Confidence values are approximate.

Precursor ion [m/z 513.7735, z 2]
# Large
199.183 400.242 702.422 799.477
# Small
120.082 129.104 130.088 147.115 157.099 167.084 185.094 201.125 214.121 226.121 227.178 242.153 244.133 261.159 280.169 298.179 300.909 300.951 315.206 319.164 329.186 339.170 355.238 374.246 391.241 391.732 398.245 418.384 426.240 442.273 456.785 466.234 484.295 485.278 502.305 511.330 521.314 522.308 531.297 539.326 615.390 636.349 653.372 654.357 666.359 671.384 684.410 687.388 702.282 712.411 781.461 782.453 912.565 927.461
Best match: VGGFTVFN(+0.98)GK (fairly high)
PTMs: deamidation on N8
Calculated mass: 1025.5182 Da
Mass error: +13.9 ppm
Explained intensity: 7%
Bond coverage: 7 of 9
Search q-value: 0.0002
Order not fixed by the main ion series: T5-V6, N8-G9
Annotation: [(147.12, "y1"), (319.16, "y3"), (466.23, "y4"), (666.36, "y6"), (927.46, "y9"), (157.10, "b2"), (214.12, "b3"), (130.09, "y1-NH3"), (129.10, "a2"), (120.08, "F immonium")]

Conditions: Conditions of this sample: material: bacterial cells; medium: meat simulation medium; time: exponential growth phase. Peptides were produced with trypsin as the protease. MS2 spectra: HCD, acquired on Q Exactive HF-X.